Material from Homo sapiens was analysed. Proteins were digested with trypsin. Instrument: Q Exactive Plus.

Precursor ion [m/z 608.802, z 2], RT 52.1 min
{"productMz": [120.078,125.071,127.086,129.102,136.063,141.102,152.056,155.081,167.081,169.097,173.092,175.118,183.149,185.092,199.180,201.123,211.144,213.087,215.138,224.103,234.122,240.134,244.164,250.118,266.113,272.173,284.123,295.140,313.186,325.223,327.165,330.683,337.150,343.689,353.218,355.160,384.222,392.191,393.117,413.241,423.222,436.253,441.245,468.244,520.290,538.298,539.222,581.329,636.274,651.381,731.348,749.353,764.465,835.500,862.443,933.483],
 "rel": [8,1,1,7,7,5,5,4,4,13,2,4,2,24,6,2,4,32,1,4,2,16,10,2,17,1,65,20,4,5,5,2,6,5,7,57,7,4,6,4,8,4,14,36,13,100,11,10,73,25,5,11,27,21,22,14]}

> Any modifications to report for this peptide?
Yes, this peptide has phosphorylation on S10.

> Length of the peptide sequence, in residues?
The peptide is 12 residues long.

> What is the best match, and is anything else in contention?
DPAALLPGAS[Phospho]PK (confident, 99%)

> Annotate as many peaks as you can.
internal PG-CO 127.086, y_1-H2O 129.102, internal PA-CO 141.102, internal PG 155.081, internal PA 169.097, internal LP-CO 183.149, a_2 185.092, internal LP 211.144, b_2 213.087, internal PAA 240.134, y_2 244.164, b_3-H2O 266.113, b_3 284.123, y_3-H3PO4 313.186, a_4 327.165, b_4-H2O 337.150, internal PAAL 353.218, b_4 355.160, y_4-H3PO4 384.222, internal PGAS[Phospho] 393.117, y_5-H3PO4 441.245, b_5 468.244, y_6-H3PO4 538.298, y_5 539.222, b_6 581.329, y_6 636.274, y_7-H3PO4 651.381, y_7-H2O 731.348, y_7 749.353, y_8-H3PO4 764.465, y_9-H3PO4 835.500, y_8 862.443, y_9 933.483

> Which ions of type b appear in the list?
b2, b3, b4, b5 and b6.

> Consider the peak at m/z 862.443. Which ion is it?
Ion y_8 is the peak at m/z 862.443: the last 8 residues (LLPGASPK), charge 1+.